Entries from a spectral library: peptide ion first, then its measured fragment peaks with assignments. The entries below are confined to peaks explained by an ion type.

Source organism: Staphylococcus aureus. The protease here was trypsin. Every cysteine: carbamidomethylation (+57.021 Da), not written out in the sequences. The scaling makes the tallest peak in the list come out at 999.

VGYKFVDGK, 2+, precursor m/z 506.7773
72.082	831 = imm. V
84.081	444 = imm. K-NH3
101.108	37 = imm. K
120.081	41 = imm. F
129.102	999 = a(2)
130.086	110 = y(1)-NH3
136.076	544 = imm. Y
147.113	158 = y(1)
157.097	92 = b(2)
186.124	129 = y(2)-H2O
187.109	49 = y(2)-NH3
204.134	946 = y(2)
247.144	50 = int. FV
292.165	129 = a(3)
319.162	157 = y(3)
320.161	53 = b(3)
347.199	53 = y(6)²⁺
349.186	30 = int. GYK
418.230	82 = y(4)
419.726	29 = y(7)-H2O²⁺
428.733	139 = y(7)²⁺
457.243	362 = y(8)²⁺
490.264	84 = int. KFVD
496.255	43 = int. GYKF
497.770	51 = prec-H2O²⁺
565.299	358 = y(5)
577.314	51 = b(5)-H2O
595.326	95 = b(5)
693.395	157 = y(6)
809.415	122 = b(7)
856.460	90 = y(7)
Est. probability: 99%

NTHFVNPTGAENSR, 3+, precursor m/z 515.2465
110.072	227 = imm. H
112.087	65 = imm. R-NH3
120.081	69 = imm. F
175.119	332 = y(1)
199.072	149 = b(2)-NH3
335.147	118 = b(3)-H2O
353.156	140 = b(3)
358.189	99 = y(3)-H2O
376.197	116 = y(3)
500.226	100 = b(4)
505.237	164 = y(4)
576.273	140 = y(5)
599.296	262 = b(5)
633.294	999 = y(6)
713.336	335 = b(6)
734.346	209 = y(7)
831.404	98 = y(8)
Est. probability: 99%

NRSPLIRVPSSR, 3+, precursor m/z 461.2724
112.087	190 = imm. R-NH3
158.092	194 = y(1)-NH3
175.119	752 = y(1)
254.125	136 = b(2)-NH3
419.256	329 = b(7)²⁺
446.231	517 = y(4)
455.270	351 = prec-H2O³⁺
455.598	999 = prec-NH3³⁺
512.819	297 = y(9)²⁺
545.301	244 = y(5)
556.333	530 = y(10)²⁺
560.832	137 = b(10)²⁺
568.326	330 = b(5)
604.349	146 = b(11)²⁺
Est. probability: 99%

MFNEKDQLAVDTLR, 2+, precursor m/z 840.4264
120.081	57 = imm. F
175.119	183 = y(1)
226.082	52 = int. NE-H2O
244.092	214 = int. NE
251.121	320 = a(2)
279.116	242 = b(2)
372.191	50 = int. NEK
389.252	283 = y(3)
393.160	230 = b(3)
504.277	239 = y(4)
522.202	133 = b(4)
579.831	120 = y(10)²⁺
603.345	220 = y(5)
674.383	441 = y(6)
701.372	205 = y(12)²⁺
747.308	61 = b(6)-H2O
765.322	154 = b(6)
774.901	193 = y(13)²⁺
787.466	299 = y(7)
831.420	80 = prec-H2O²⁺
831.917	196 = prec-NH3²⁺
915.525	368 = y(8)
1030.554	999 = y(9)
1158.653	315 = y(10)
1287.692	219 = y(11)
1401.726	125 = y(12)
Est. probability: 99%

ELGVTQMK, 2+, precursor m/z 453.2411
72.082	443 = imm. V
74.061	27 = imm. T
84.045	69 = imm. E-H2O
84.081	432 = imm. K-NH3
86.097	999 = imm. L/I
101.072	47 = imm. Q
102.055	52 = a(1)
104.054	195 = imm. M
129.103	823 = y(1)-H2O
130.087	159 = y(1)-NH3
147.113	265 = y(1)
157.098	77 = int. GV
201.124	108 = int. VT
215.139	323 = a(2)
225.123	209 = b(2)-H2O
230.114	100 = int. TQ
243.135	34 = b(2)
278.154	158 = y(2)
323.175	48 = y(6)-H2O²⁺
389.186	30 = y(3)-NH3
406.212	55 = y(3)
507.261	334 = y(4)
663.351	215 = y(6)
Est. probability: 99%

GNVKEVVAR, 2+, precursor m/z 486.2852
72.082	405 = imm. V
84.045	36 = imm. E-H2O
84.081	249 = imm. K-NH3
112.088	28 = imm. R-NH3
144.077	31 = a(2)
155.045	146 = b(2)-NH3
158.093	25 = y(1)-NH3
172.072	999 = b(2)
175.119	237 = y(1)
186.124	41 = int. NV-CO
214.118	23 = int. NV
228.170	128 = int. VK
229.130	39 = y(2)-NH3
243.145	118 = a(3)
246.156	93 = y(2)
271.140	132 = b(3)
342.705	94 = y(6)-NH3²⁺
345.225	154 = y(3)
351.219	286 = y(6)²⁺
357.213	51 = int. VKE
382.210	60 = b(4)-NH3
400.754	221 = y(7)²⁺
444.294	386 = y(4)
457.776	68 = y(8)²⁺
477.281	58 = prec-H2O²⁺
477.775	96 = prec-NH3²⁺
510.267	25 = b(5)-H2O
528.278	41 = b(5)
555.323	33 = y(5)-H2O
573.336	940 = y(5)
627.345	33 = b(6)
701.432	585 = y(6)
800.501	71 = y(7)
Est. probability: 99%